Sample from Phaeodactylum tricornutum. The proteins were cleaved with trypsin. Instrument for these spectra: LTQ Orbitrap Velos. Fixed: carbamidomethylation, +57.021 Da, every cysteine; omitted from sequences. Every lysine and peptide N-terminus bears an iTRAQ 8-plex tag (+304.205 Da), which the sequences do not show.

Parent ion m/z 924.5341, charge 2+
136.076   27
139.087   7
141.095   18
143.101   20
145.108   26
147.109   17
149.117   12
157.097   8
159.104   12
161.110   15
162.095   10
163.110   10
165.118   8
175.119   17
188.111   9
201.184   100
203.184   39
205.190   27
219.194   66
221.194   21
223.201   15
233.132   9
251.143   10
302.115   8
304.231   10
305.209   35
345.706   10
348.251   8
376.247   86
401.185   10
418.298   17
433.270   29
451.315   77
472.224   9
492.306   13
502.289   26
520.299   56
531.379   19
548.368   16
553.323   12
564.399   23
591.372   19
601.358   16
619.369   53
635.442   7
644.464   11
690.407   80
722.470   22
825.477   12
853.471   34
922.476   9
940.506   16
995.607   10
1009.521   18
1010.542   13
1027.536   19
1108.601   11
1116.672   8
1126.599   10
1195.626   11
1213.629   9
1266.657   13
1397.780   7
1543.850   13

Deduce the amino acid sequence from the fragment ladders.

Precursor neutral mass is 1847.054 Da (m/z 924.5341, charge state 2+).

The y series goes from the C-terminus, and its starting value is water plus a proton (19.018):
y1 451.315: +432.297 = K(+304.21)
y2 564.399: +113.084 = L/I
y3 635.442: +71.043 = A
y4 722.470: +87.028 = S
y? 995.607: +273.137 = residues not identified by this step
Beyond the last y ion, up to the whole peptide (MH+): 852.45 = residues not identified by this step

The b ions, taken from the N-terminus, build up from a proton (1.007):
b1 376.247: +375.240 = A with the terminal +304.21
b2 433.270: +57.023 = G
b3 520.299: +87.029 = S
b4 619.369: +99.070 = V
b5 690.407: +71.038 = A
b6 853.471: +163.064 = Y
b7 940.506: +87.035 = S
b8 1027.536: +87.030 = S
b9 1126.599: +99.063 = V
b10 1213.629: +87.030 = S
End of the b ladder to MH+ - H2O: 616.42 = residues not identified by this step

The matched sequence, AGSVAYSSVSAIK, has a theoretical mass of 1847.061 Da. Caveat: nothing in these steps tells L from I.

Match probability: 0.99
Peak identities: 376.247 is b1 | 690.407 is b5 | 451.315 is y1 | 520.299 is b3 | 619.369 is b4 | 305.209 is tag ion | 853.471 is b6 | 433.270 is b2 | 136.076 is imm Y | 502.289 is b3-H2O | 564.399 is y2 | 722.470 is y4 | 591.372 is a4 | 1027.536 is b8 | 1009.521 is b8-H2O | 940.506 is b7 | 601.358 is b4-H2O | 492.306 is a3 | 1266.657 is b11-H2O | 825.477 is a6 | 1195.626 is b10-H2O | 1108.601 is b9-H2O | 1126.599 is b9 | 995.607 is y7 | 922.476 is b7-H2O | 1213.629 is b10 | 348.251 is a1 | 635.442 is y3 | 1397.780 is b12